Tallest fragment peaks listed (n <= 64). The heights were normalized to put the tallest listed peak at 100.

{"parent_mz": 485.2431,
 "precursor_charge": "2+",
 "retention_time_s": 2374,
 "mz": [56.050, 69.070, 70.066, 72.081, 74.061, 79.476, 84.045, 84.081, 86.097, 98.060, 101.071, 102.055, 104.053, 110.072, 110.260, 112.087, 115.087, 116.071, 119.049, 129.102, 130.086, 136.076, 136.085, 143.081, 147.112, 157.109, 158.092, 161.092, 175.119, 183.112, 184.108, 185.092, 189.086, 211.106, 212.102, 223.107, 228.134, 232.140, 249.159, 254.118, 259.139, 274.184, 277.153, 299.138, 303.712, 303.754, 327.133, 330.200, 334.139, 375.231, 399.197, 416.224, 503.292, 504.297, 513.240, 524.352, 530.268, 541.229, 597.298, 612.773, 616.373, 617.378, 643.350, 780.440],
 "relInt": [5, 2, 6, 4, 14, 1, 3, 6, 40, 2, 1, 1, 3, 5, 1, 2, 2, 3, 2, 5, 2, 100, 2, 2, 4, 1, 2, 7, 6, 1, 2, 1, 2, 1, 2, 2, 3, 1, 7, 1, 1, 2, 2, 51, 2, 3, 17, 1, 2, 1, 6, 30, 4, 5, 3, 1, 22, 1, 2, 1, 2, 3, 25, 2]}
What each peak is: {"175.119": "y1 +R", "232.140": "y2 +G", "416.224": "y4 +PS", "530.268": "y5 +N", "643.350": "y6 +I", "327.133": "b2 +YY", "157.109": "y1-H2O", "158.092": "y1-NH3", "399.197": "y4-NH3", "513.240": "y5-NH3", "299.138": "a2", "184.108": "int(NP-CO)", "185.092": "int(PS)", "212.102": "int(NP)", "228.134": "int(IN)", "249.159": "int(YI-CO)", "277.153": "int(YI)", "70.066": "Imm-P", "86.097": "Imm-L/I", "112.087": "Imm-R-NH3", "136.076": "Imm-Y"}
Top candidate: YYINPSGR [confident, 99%]
Error: +0.1 ppm
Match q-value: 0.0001
Protein: S-adenosylmethionine synthase (metK, A0ABN9YW27)
Protein positions: 225-232
Measured neutral mass: 968.472 Da
Stretches of unproven order: P5-S6

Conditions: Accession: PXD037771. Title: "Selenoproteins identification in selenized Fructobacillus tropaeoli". Sample from Fructobacillus tropaeoli. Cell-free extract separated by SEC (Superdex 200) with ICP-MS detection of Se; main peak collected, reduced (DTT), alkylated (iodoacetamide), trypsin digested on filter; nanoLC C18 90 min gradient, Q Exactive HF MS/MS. Conditions of this sample: strain: CRL 2034; material: cell-free extract; medium: MRSf; time: 24 h growth; extract: size-exclusion chromatography selenium peak fraction, trypsin digest. The proteins underwent trypsin digestion. Setup: Q Exactive HF, HCD.